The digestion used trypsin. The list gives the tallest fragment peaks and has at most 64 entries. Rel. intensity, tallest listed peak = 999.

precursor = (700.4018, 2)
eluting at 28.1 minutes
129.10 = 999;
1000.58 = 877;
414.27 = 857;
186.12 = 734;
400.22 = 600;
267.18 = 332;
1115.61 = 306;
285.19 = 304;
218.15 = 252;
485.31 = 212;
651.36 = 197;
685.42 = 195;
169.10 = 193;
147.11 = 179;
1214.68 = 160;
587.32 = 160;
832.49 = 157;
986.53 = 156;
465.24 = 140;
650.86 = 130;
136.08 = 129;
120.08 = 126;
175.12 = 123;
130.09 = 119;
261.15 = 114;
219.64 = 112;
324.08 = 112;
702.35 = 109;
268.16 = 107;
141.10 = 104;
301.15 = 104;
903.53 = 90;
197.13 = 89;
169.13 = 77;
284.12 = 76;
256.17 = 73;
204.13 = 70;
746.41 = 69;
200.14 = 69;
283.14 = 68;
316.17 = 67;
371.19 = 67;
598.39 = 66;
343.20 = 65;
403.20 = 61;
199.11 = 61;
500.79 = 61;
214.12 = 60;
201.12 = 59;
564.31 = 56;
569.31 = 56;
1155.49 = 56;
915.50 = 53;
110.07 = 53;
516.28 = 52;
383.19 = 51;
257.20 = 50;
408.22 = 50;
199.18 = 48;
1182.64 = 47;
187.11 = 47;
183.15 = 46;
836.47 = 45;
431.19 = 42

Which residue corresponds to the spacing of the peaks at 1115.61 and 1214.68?
The difference is 99.07, which corresponds to valine (V), residue mass 99.07.

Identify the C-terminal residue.
Lysine, symbol K.

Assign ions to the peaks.
147.11: y1
218.15: y2
414.27: y4
485.31: y5
598.39: y6
685.42: y7
832.49: y8
903.53: y9
1000.58: y10
500.79: y10^2
1115.61: y11
1214.68: y12
186.12: b2
285.19: b3
400.22: b4
915.50: b9
986.53: b10
1182.64: b12
129.10: y1-H2O
130.09: y1-NH3
200.14: y2-H2O
201.12: y2-NH3
169.10: b2-NH3
267.18: b3-H2O
268.16: b3-NH3
383.19: b4-NH3
257.20: a3
169.13: PV-CO internal
197.13: PV internal
284.12: DPA internal
316.17: PAF internal
343.20: KVD internal
403.20: PAFS internal
431.19: DPAF internal
516.28: PAFSL internal
587.32: PAFSLA internal
120.08: F immonium

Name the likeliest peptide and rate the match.
#1 GKVDPAFSLAPVAK, probability 0.99

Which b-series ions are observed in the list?
b2, b3, b4, b9, b10 and b12.

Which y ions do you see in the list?
y1, y2, y4, y5, y6, y7, y8, y9, y10, y11 and y12.

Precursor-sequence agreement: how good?
Using the theoretical m/z of 700.4008, one obtains an error of +1.4 ppm.

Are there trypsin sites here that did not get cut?
n = 1; after K2.